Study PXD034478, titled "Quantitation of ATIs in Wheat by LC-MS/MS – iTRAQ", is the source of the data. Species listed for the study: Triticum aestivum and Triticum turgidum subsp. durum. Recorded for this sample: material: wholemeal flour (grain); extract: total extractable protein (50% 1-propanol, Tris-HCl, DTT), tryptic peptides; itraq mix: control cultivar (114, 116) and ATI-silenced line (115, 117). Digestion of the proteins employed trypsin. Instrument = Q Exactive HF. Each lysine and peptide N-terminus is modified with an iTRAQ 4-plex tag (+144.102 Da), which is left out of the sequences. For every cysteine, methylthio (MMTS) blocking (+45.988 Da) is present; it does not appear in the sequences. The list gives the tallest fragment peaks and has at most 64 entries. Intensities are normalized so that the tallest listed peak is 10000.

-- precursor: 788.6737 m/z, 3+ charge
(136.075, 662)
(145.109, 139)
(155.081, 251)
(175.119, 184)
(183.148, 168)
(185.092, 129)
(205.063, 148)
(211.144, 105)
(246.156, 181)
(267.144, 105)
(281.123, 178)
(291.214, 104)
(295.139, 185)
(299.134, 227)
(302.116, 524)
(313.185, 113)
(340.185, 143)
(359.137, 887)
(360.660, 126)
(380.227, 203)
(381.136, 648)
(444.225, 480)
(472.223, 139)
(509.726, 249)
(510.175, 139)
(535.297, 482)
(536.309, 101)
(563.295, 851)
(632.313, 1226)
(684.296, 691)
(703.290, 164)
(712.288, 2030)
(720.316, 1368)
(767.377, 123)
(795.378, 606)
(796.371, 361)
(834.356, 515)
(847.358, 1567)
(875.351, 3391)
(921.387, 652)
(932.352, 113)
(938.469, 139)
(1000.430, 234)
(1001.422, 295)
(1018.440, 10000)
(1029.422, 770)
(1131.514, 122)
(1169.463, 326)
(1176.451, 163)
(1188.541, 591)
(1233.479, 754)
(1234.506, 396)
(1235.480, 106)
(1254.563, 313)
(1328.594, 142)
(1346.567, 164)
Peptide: TGPYCYPGM[+15.9949]GLPSNPLEGCR [high]
Formula: C97[13C]3H154N25[15N]O30S5 | Error: -0.3 ppm | Intensity explained: 85% | Bond coverage: 14 of 19 | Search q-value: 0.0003
Interpreted peaks: 175.119 (y1), 381.136 (y3), 510.175 (y4), 720.316 (y6), 360.660 (y6^2+), 834.356 (y7), 921.387 (y8), 1018.440 (y9), 509.726 (y9^2+), 1131.514 (y10), 1188.541 (y11), 246.156 (b1), 563.295 (b4), 712.288 (b5), 875.351 (b6), 1029.422 (b8), 1176.451 (b9), 1233.479 (b10), 1346.567 (b11), 703.290 (y6-17), 1000.430 (y9-18), 1001.422 (y9-17), 535.297 (a4), 684.296 (a5), 847.358 (a6), 155.081 (internal GP), 183.148 (internal LP-28), 185.092 (internal PS), 205.063 (internal GM[+15.9949]), 211.144 (internal LP), 281.123 (internal PSN-18), 299.134 (internal PSN), 302.116 (internal PGM[+15.9949]), 340.185 (internal PLE), 359.137 (internal PGM[+15.9949]G), 472.223 (internal PGM[+15.9949]GL), 136.075 (immonium Y), 145.109 (tag ion)